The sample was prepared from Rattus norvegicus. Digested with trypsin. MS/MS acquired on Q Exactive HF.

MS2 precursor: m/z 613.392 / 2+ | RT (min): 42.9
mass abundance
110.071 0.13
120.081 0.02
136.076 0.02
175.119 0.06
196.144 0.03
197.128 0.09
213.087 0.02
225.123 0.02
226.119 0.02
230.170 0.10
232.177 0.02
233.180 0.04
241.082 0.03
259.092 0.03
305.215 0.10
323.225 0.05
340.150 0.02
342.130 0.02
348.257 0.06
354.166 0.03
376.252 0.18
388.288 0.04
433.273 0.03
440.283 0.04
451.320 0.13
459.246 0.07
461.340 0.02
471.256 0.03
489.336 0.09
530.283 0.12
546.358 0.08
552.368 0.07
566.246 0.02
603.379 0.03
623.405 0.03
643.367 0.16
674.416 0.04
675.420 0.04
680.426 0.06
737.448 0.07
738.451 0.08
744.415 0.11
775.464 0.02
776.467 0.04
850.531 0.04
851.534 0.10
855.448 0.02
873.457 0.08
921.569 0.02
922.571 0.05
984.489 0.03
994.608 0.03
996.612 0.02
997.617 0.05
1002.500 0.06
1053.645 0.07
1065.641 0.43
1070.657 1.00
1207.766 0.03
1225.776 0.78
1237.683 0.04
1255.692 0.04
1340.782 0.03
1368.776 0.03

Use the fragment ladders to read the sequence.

The uncharged mass of the precursor at m/z 613.392 (2+) is 1224.769 Da.

Beginning at water plus a proton (19.018), read the y ions from the C-terminus:
y1 451.320: +432.302 = K(+304.21)
y2 552.368: +101.048 = T
y3 623.405: +71.037 = A
y4 680.426: +57.021 = G
y5 737.448: +57.022 = G
y6 850.531: +113.083 = L/I
Mass difference, last y ion to MH+: 375.25 = A with the terminal +304.21

b series, reading in from the N-terminus, initial value a proton (1.007):
b1 376.252: +375.245 = A with the terminal +304.21
b2 489.336: +113.084 = L/I
b3 546.358: +57.022 = G
b4 603.379: +57.021 = G
b5 674.416: +71.037 = A
b6 775.464: +101.048 = T
(MH+ - H2O) less the final b ion: 432.30 = K(+304.21)

The spectrum matches [+304.2071]-ALGGATK[+304.2071], whose calculated mass is 1224.769 Da. Caveat: nothing in these steps tells L from I.

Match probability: 0.99
Annotated peaks: p (1225.776), b1 (376.252), y1 (451.320), intact tag (305.215), b2 (489.336), b3 (546.358), y2 (552.368), y5 (737.448), y4 (680.426), a1 (348.257), b5 (674.416), y6 (850.531), y3 (623.405), b4 (603.379), b6 (775.464), a2 (461.340)